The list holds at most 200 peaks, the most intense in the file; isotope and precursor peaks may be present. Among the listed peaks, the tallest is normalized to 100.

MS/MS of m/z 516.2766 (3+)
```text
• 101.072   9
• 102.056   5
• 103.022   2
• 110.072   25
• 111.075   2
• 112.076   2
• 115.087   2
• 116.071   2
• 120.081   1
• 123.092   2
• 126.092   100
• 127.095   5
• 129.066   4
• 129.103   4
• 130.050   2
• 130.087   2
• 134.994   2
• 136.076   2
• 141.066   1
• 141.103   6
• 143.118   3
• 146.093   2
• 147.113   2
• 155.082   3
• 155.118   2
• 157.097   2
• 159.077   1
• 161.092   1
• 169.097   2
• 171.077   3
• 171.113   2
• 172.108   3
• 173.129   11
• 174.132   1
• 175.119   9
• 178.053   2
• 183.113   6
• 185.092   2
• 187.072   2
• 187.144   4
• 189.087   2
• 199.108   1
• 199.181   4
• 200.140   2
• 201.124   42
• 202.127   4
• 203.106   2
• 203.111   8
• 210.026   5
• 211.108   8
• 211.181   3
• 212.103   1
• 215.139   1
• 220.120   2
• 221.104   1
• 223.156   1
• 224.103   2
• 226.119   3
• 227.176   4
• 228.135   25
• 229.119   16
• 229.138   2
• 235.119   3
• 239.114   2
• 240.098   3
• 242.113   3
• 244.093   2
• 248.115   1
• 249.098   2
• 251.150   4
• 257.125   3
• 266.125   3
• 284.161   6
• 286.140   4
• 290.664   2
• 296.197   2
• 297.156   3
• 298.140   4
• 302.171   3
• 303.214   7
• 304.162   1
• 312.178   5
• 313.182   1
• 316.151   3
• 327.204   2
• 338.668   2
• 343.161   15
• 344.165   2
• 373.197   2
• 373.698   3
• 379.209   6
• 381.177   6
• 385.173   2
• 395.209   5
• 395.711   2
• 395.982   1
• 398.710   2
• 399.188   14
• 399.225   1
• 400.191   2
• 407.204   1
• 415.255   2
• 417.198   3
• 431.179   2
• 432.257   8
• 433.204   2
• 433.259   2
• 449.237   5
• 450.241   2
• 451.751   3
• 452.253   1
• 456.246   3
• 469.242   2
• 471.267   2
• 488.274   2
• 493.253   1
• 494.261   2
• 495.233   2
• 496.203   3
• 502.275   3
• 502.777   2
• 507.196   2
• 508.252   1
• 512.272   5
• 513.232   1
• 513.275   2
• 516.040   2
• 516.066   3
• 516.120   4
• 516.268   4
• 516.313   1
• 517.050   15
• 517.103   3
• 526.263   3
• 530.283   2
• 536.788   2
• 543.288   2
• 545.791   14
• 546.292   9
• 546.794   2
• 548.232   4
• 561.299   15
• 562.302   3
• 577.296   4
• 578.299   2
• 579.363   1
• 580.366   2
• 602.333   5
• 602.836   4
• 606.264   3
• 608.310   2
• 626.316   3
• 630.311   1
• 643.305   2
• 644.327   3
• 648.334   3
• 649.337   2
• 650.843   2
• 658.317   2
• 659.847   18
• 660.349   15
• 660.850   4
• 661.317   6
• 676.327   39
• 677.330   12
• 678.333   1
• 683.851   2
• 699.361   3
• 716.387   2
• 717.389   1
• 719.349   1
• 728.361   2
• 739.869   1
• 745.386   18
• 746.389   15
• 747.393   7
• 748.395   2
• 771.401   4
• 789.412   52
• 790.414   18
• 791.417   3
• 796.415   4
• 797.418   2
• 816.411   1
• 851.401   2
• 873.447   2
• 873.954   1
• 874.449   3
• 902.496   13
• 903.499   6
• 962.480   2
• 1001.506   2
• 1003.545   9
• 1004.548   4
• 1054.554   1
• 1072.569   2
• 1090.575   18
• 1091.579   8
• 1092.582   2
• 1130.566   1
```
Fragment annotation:
789.412 → y(6)
676.327 → y(5)
790.414 → y(6) iso1
659.847 → y(11)²⁺
1090.575 → y(9)
561.299 → y(4)
660.349 → y(11)²⁺ iso1
545.791 → y(9)²⁺
902.496 → y(7)
677.330 → y(5) iso1
546.292 → y(9)²⁺ iso1
1003.545 → y(8)
1091.579 → y(9) iso1
432.257 → y(3)
303.214 → y(2)
284.161 → internal IST-H2O
903.499 → y(7) iso1
602.333 → y(10)²⁺
395.209 → y(6)²⁺
102.056 → Imm-E
298.140 → internal DIS-H2O
771.401 → y(6)-H2O
1004.548 → y(8) iso1
129.103 → y(1)-H2O
660.850 → y(11)²⁺ iso2
602.836 → y(10)²⁺ iso1
562.302 → y(4) iso1
302.171 → internal IST
316.151 → internal DIS
417.198 → internal DIST
791.417 → y(6) iso2
502.275 → y(8)²⁺
451.751 → y(7)²⁺
526.263 → b(5)-H2O
658.317 → y(5)-H2O
536.788 → y(9)-H2O²⁺
546.794 → y(9)²⁺ iso2
147.113 → y(1)
338.668 → y(5)²⁺
1072.569 → y(9)-H2O
1092.582 → y(9) iso2
433.259 → y(3) iso1
650.843 → y(11)-H2O²⁺
502.777 → y(8)²⁺ iso1
395.711 → y(6)²⁺ iso1
220.120 → b(4)-H2O²⁺
130.087 → y(1)-NH3
415.255 → internal ISTI
543.288 → y(4)-H2O
678.333 → y(5) iso2
212.103 → b(2)-NH3
452.253 → y(7)²⁺ iso1
First choice: (carb)-GKDISTILDEERK
Estimated confidence: fairly confident, 85%
Competing matches: GK(carb)DISTILDEERK - doubtful, 15%
Same sequence; the site is what is uncertain.
Elemental formula: C64H111N19O25; Calculated monoisotopic mass: 1545.7999 Da; Precursor mass error: +5.2 ppm; Cleavages seen: 11 of 12; Species: Homo sapiens; Residues whose order the peaks leave open: G1-K2

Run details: The biological material was derived from Homo sapiens. The digestion used trypsin. The fragmentation method was HCD.